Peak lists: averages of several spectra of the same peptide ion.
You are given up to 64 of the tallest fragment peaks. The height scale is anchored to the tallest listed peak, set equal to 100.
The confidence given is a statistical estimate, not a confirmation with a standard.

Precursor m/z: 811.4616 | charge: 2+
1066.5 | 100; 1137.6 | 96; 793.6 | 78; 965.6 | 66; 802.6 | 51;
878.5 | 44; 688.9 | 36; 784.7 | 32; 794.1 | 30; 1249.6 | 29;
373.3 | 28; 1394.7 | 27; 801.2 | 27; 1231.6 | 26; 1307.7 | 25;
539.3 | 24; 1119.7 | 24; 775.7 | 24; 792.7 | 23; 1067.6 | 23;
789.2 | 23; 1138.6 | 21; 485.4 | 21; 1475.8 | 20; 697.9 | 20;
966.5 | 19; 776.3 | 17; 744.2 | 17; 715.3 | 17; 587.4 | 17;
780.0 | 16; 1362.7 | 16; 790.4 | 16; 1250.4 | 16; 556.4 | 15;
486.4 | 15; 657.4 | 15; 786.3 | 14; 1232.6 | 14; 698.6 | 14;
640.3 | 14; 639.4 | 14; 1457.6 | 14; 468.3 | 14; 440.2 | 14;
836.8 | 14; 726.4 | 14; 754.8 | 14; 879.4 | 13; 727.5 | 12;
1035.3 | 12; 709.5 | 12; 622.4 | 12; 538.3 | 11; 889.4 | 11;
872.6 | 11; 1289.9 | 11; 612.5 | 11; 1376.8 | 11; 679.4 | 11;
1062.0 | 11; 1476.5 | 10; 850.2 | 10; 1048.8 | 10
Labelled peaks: y3 +LLK at 373.3, y5 +TI at 587.4, y6 +Q at 715.3, y7 +Y at 878.5, y8 +S at 965.6, y9 +T at 1066.5, y10 +A at 1137.6, y12 +GL at 1307.7, y13 +S at 1394.7, y13^2 at 697.9, b6 at 556.4, b7 +T at 657.4, b12 at 1249.6, b13 +L at 1362.7, b14 +L at 1475.8, y13-H2O^2 at 688.9, b6-H2O at 538.3, b6-NH3 at 539.3, b7-H2O at 639.4, b7-NH3 at 640.3, b8-H2O at 726.4, b9-H2O at 889.4, b12-H2O at 1231.6, y4-H2O or b5-NH3 at 468.3, prec-H2O^2 at 802.6, y7 M+1 at 879.4, y8 M+1 at 966.5, y9 M+1 at 1067.6, y10 M+1 at 1138.6, b12 M+1 at 1250.4
Candidates:
* NLSGLATSYQTILLK (99%)
Elemental formula: C73H124N18O23
Calculated monoisotopic mass: 1620.9087 Da
Intensity explained: 58%
Bond coverage: 11 of 14
From protein: Transcription factor prr1 (prr1, O14283)
Location: 145-159
Residues whose order the peaks leave open: N1-L2, G4-L5, T11-I12

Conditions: Biological source: Schizosaccharomyces pombe. Fragmented by CID. Fragment m/z values are accurate only to about 0.5.